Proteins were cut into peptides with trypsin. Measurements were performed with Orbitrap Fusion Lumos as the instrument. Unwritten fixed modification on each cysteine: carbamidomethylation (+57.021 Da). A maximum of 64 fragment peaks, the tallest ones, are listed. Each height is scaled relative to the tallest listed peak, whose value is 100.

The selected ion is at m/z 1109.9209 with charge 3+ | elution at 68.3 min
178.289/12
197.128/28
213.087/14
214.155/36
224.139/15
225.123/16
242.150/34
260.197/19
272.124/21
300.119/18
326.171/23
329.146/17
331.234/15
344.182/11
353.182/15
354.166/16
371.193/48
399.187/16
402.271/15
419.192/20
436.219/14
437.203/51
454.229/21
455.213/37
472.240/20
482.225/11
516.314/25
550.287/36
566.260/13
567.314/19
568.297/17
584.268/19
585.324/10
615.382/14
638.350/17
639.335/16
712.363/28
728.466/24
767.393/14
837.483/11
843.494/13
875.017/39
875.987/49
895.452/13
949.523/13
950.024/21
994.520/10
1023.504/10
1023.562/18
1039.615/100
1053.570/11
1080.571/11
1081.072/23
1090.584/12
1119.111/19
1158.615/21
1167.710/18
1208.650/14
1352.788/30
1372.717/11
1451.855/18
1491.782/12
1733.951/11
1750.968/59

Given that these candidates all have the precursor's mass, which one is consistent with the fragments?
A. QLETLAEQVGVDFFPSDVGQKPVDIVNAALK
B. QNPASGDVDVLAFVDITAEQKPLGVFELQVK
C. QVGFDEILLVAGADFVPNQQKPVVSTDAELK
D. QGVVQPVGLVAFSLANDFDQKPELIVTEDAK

QLETLAEQVGVDFFPSDVGQKPVDIVNAALK, candidate A. Matching the b and y ions to the spectrum gives 20 for A, 0 for B, 1 for C and 1 for D.

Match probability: 99%
Peak annotations: 260.197 = y2, 331.234 = y3, 402.271 = y4, 516.314 = y5, 615.382 = y6, 728.466 = y7, 843.494 = y8, 1039.615 = y10, 1167.710 = y11, 1352.788 = y13, 1451.855 = y14, 1750.968 = y17, 875.987 = y17(2+), 949.523 = y18(2+), 1080.571 = y20(2+), 1158.615 = y22(2+), 242.150 = b2, 371.193 = b3, 472.240 = b4, 585.324 = b5, 1733.951 = y17-NH3, 224.139 = b2-H2O, 225.123 = b2-NH3, 353.182 = b3-H2O, 354.166 = b3-NH3, 454.229 = b4-H2O, 455.213 = b4-NH3, 567.314 = b5-H2O, 568.297 = b5-NH3, 638.350 = b6-H2O, 639.335 = b6-NH3, 767.393 = b7-H2O, 895.452 = b8-H2O, 994.520 = b9-H2O, 214.155 = a2, 197.128 = int PV, 272.124 = int GVD, 300.119 = int PSD, 326.171 = int LET-H2O, 329.146 = int AEQ, 344.182 = int LET, 399.187 = int PSDV, 419.192 = int GVDF, 584.268 = int PSDVGQ, 950.024 = y18(2+) iso1, 1081.072 = y20(2+) iso1